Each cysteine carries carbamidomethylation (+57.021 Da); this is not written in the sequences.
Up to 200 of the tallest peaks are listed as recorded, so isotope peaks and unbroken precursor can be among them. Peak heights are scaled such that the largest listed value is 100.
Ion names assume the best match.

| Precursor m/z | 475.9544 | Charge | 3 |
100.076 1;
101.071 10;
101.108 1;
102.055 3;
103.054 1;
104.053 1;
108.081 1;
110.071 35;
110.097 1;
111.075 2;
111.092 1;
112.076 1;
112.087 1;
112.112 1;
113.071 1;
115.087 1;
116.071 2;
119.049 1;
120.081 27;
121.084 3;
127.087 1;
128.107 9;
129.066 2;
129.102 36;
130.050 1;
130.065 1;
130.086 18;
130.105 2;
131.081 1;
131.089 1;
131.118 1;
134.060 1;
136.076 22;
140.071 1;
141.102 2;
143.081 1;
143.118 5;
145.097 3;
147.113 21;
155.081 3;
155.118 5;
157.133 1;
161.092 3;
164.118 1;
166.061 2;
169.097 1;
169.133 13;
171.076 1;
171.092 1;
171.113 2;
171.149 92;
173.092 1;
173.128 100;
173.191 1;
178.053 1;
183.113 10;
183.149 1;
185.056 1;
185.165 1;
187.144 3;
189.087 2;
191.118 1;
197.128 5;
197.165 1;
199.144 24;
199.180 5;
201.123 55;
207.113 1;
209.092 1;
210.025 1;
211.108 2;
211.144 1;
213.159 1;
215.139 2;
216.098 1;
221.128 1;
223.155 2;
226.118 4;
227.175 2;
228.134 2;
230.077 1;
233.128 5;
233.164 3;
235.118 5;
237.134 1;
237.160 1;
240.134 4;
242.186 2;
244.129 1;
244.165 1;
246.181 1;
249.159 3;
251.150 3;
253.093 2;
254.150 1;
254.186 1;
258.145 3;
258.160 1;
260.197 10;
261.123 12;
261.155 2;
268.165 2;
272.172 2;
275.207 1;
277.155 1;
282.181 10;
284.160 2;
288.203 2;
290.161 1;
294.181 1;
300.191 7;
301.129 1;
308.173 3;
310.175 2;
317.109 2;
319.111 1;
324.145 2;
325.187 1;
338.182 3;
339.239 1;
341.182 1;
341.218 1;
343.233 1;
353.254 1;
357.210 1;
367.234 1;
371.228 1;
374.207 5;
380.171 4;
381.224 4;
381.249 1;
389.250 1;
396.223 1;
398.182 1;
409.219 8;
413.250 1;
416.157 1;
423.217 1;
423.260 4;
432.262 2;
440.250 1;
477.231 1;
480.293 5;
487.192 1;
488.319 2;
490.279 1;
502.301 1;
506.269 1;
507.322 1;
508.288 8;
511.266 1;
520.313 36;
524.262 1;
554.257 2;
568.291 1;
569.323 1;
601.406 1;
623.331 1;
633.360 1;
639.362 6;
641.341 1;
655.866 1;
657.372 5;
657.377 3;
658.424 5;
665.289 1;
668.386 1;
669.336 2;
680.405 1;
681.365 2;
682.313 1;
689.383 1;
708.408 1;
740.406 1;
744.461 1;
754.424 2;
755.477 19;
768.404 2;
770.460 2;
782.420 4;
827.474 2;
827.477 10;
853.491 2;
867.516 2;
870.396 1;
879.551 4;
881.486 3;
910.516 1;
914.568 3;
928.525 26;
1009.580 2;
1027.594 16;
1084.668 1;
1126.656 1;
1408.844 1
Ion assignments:
m/z 147.113: y1
m/z 260.197: y2
m/z 423.260: y3
m/z 520.313: y4
m/z 657.372: y5
m/z 770.460: y6
m/z 827.477: y7
m/z 928.525: y8
m/z 1027.594: y9
m/z 1126.656: y10
m/z 199.144: b2
m/z 300.191: b3
m/z 502.301: b10^2
m/z 129.102: y1-H2O
m/z 130.086: y1-NH3
m/z 242.186: y2-H2O
m/z 910.516: y8-H2O
m/z 1009.580: y9-H2O
m/z 282.181: b3-H2O
m/z 381.249: b4-H2O
m/z 171.149: a2
m/z 143.118: GL-CO internal
m/z 171.113: GL internal
m/z 173.128: VT-CO internal
m/z 183.113: VT-H2O internal
m/z 201.123: VT internal
m/z 223.155: LH-CO internal
m/z 233.128: PY-CO internal
m/z 235.118: HP internal
m/z 240.134: VTG-H2O internal
m/z 249.159: YI-CO internal
m/z 251.150: LH internal
m/z 258.145: VTG internal
m/z 261.123: PY internal
m/z 277.155: YI internal
m/z 308.173: GLH internal
m/z 357.210: VVTG internal
m/z 371.228: VTGL internal
m/z 374.207: PYI internal
m/z 398.182: HPY internal
m/z 409.219: TGLH internal
m/z 511.266: LHPY internal
m/z 101.108: Imm-K
m/z 110.071: Imm-H
m/z 136.076: Imm-Y
m/z 111.075: Imm-H+i
m/z 131.089: y1-NH3+i
Likeliest peptide: VVTVVTGLHPYIK (very strong)
Mods: none; Chemical formula: C68H112N16O17; Calculated mass: 1424.8391 Da; Error: +1.6 ppm; Matched intensity: 67%; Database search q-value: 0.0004; Taxon: Plasmodium falciparum; Order not fixed by the main ion series: none

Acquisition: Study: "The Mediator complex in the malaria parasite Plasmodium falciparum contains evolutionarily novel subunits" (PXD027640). The biological material was derived from Plasmodium falciparum 3D7. Experimental condition: strain: 3D7; genotype: PfMed31 HA-tagged; treatment: bait: PfMed31-HA. Protein cleavage by trypsin. The mass spectrometer used for acquisition was Q Exactive.